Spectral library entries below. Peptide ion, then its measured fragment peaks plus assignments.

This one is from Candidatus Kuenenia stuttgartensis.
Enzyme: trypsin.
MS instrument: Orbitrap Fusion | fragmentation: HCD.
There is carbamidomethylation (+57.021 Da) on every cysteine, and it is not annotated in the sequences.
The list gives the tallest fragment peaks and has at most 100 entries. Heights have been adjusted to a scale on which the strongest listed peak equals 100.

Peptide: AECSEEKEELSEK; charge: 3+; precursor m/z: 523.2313
120.54	6	?
120.56	5	?
127.90	5	?
127.95	6	?
129.07	7	?
129.10	35	y1-H2O+
130.09	18	y1-NH3+
133.04	23	imm. C(cam)
136.01	5	?
136.07	5	?
144.93	5	?
144.99	5	?
145.04	5	?
145.07	5	?
147.11	35	y1+
154.82	5	?
155.08	25	?
157.13	7	?
160.04	7	?
165.61	5	?
165.68	6	?
165.73	6	?
165.80	5	?
173.09	94	a2+
177.65	5	?
177.72	5	?
177.73	5	?
177.78	5	?
177.86	6	?
178.05	22	?
178.95	9	?
180.95	7	?
189.09	8	SE-CO internal
191.12	5	?
191.13	5	?
191.16	6	?
191.19	5	?
201.09	38	b2+
206.11	6	?
206.18	6	?
206.28	5	?
210.03	10	?
217.08	15	SE internal
220.08	8	CS-CO internal
222.93	6	?
223.00	5	?
240.14	11	?
241.78	5	?
241.89	6	?
241.98	5	?
242.10	5	?
246.18	7	?
248.07	11	CS internal
258.15	16	y2-H2O+
263.27	6	?
263.38	6	?
263.48	5	?
272.07	6	?
276.16	11	y2+
287.74	6	?
287.87	5	?
301.06	6	?
315.79	6	?
315.93	5	?
348.16	6	?
348.32	6	?
359.10	11	ECS-H2O internal
363.19	30	y3+
377.11	9	ECS internal
385.95	6	?
430.16	5	?
431.73	6	y7++
476.27	19	y4+
482.27	5	?
487.25	11	y8-H2O++
496.25	8	y8++
506.16	7	ECSE internal
544.45	6	?
551.77	13	y9-H2O++
560.77	7	y9++
587.31	6	y5-H2O+
595.29	6	y10-H2O++
604.29	45	y10++
605.32	16	y5+
675.30	17	y11-H2O++
675.80	19	y11-NH3++
684.31	100	y11++
716.35	9	y6-H2O+
734.36	28	y6+
739.82	24	y12-H2O++
748.83	25	y12++
763.30	5	?
860.42	6	?
862.46	21	y7+
892.34	8	?
973.49	5	y8-H2O+
991.50	19	y8+
1005.42	6	?
1120.54	11	y9+
1207.58	9	y10+
Estimated confidence: 99%

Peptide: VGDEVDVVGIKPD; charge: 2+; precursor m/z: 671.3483
123.22	4	?
123.27	4	?
129.10	98	a2+
130.80	4	?
130.86	4	?
136.08	5	?
139.16	4	?
157.10	15	b2+
158.33	4	?
158.33	4	?
160.04	6	?
173.06	9	GD internal
173.47	9	?
178.05	26	?
179.04	4	?
181.67	4	?
181.76	4	?
193.10	6	?
195.47	4	?
199.15	4	VV internal
210.03	11	?
210.79	4	?
210.80	4	?
215.10	8	VD internal
217.08	5	DE-CO internal
226.16	10	KP internal
229.12	9	EV internal
231.10	100	y2+
242.19	9	IK internal
245.08	24	DE internal
247.41	4	?
256.17	5	VVG internal
270.18	6	VGI internal
272.13	43	b3+
294.43	4	?
299.21	9	GIK internal
302.10	30	GDE internal
314.17	14	VDV internal
323.14	4	?
326.14	5	DEV-H2O internal
338.14	9	?
341.18	5	y3-H2O+
341.26	7	?
344.15	15	DEV internal
355.16	9	?
356.15	6	?
356.24	4	?
359.19	91	y3+
369.25	8	VVGI internal
371.19	44	DVVG internal
373.17	23	a4+
383.16	14	b4-H2O+
385.21	5	?
394.73	4	?
397.21	4	?
398.28	12	VGIK internal
401.17	59	b4+
413.24	5	VDVV internal
425.21	7	?
443.22	6	EVDV internal
454.23	6	?
455.22	13	?
456.28	10	?
458.08	7	?
459.17	8	DEVD internal
470.26	8	?
472.24	18	a5+
472.28	6	y4+
482.23	7	b5-H2O+
484.28	23	?
493.09	4	?
498.19	7	?
500.24	15	b5+
516.20	14	?
529.30	51	y5+
542.28	4	?
555.35	4	?
558.24	6	?
569.26	8	?
570.24	5	?
583.35	7	?
587.27	5	a6+
597.25	15	b6-H2O+
599.31	4	?
615.26	39	b6+
628.37	49	y6+
669.31	7	?
686.34	8	a7+
696.32	8	b7-H2O+
714.33	28	b7+
727.44	19	y7+
771.36	11	?
813.40	4	b8+
842.47	70	y8+
870.42	9	b9+
884.44	10	?
941.53	31	y9+
1070.58	10	y10+
1185.60	10	y11+
1242.63	31	y12+
Estimated confidence: 99%

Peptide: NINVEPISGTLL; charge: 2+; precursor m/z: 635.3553
120.08	11	?
131.12	5	?
132.10	14	y1+
136.08	8	?
145.53	4	?
155.12	5	?
155.40	4	?
166.21	5	?
166.30	4	?
173.13	9	IS-CO internal
173.47	8	?
173.47	6	?
178.05	19	?
183.11	10	IS-H2O internal
183.15	16	PI-CO internal
186.12	12	NV-CO internal
187.15	7	TL-CO internal
199.18	4	?
200.14	100	a2+
201.12	7	IS internal
206.78	5	?
206.88	4	?
210.03	10	?
211.15	11	PI internal
214.12	22	NV internal
215.14	8	TL internal
218.11	4	?
223.64	4	?
225.12	4	?
228.10	33	SGT-H2O internal
228.14	68	b2+
242.15	12	?
245.19	46	y2+
246.11	13	SGT internal
254.15	8	?
276.14	5	?
280.17	5	PIS-H2O internal
294.18	5	?
298.18	14	PIS internal
313.19	7	?
317.11	4	?
325.15	8	b3-NH3+
331.20	5	?
334.18	5	?
337.19	6	?
341.18	16	?
342.18	49	b3+
343.16	23	NVE internal
349.51	4	?
355.20	11	PISG internal
359.19	12	ISGT internal
376.72	5	?
410.24	5	?
413.25	8	a4+
424.22	5	b4-NH3+
428.25	7	?
438.24	46	?
440.22	5	NVEP internal
441.25	45	b4+
456.25	22	INVE internal
457.21	5	?
466.23	8	?
472.28	9	y5-H2O+
484.24	6	?
490.29	7	y5+
525.27	5	?
541.34	4	?
542.30	7	a5+
549.27	8	?
551.32	13	?
552.28	6	b5-H2O+
553.26	15	b5-NH3+
553.30	5	?
554.05	5	?
556.05	5	?
567.28	11	?
569.33	11	PISGTL internal
570.29	45	b5+
638.35	5	?
640.33	5	?
667.34	12	b6+
682.42	12	y7-H2O+
700.43	34	y7+
725.91	5	?
763.40	7	b7-NH3+
780.39	9	?
780.43	20	b7+
798.40	5	?
829.48	4	y8+
832.96	5	?
871.57	4	?
893.48	5	?
924.48	7	b9+
990.50	6	?
1000.61	7	?
1007.52	16	b10-H2O+
1008.51	7	b10-NH3+
1025.53	13	b10+
1147.68	8	?
1248.72	5	?
Estimated confidence: 99%